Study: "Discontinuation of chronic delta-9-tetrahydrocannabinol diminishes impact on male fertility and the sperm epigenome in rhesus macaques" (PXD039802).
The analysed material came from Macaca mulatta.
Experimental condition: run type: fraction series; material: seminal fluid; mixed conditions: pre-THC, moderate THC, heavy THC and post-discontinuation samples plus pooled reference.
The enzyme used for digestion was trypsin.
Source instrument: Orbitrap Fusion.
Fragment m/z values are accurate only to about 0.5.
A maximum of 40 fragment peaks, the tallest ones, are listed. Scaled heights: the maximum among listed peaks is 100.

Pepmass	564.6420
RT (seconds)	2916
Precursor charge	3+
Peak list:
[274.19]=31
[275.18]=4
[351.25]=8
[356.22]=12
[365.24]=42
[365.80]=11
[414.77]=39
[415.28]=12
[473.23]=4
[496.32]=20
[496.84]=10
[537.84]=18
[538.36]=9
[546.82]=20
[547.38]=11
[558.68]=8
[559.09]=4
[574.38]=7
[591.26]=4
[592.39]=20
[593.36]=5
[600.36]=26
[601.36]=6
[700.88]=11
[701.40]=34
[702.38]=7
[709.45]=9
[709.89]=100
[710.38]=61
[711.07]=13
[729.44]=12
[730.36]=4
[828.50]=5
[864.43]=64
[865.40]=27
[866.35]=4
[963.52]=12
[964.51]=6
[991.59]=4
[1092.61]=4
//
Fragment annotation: 274.19 y2 +VR; 600.36 y5 +PND; 701.40 y6 +T; 351.25 y6²⁺; 864.43 y7 +Y; 963.52 y8 +V; 592.39 b3 +(+304.21)-SLS; 729.44 b4 +H; 365.24 b4²⁺; 828.50 b5 +V; 414.77 b5²⁺; 991.59 b6 +Y; 496.32 b6²⁺; 1092.61 b7 +T; 546.82 b7²⁺; 709.89 b10²⁺ +PND; 473.23 y8-H2O²⁺; 574.38 b3-H2O; 537.84 b7-H2O²⁺; 700.88 b10-H2O²⁺; 558.68 p-H2O³⁺; 593.36 b3 M+1; 601.36 y5 M+1; 702.38 y6 M+1; 730.36 b4 M+1; 865.40 y7 M+1; 964.51 y8 M+1
Assignment: (+304.21)-SLSHVYTPNDVR
Confidence: secure, 99%
Also possible: -
Precursor error: +4.6 ppm
Intensity explained: 77%
Bond coverage: 6 of 11
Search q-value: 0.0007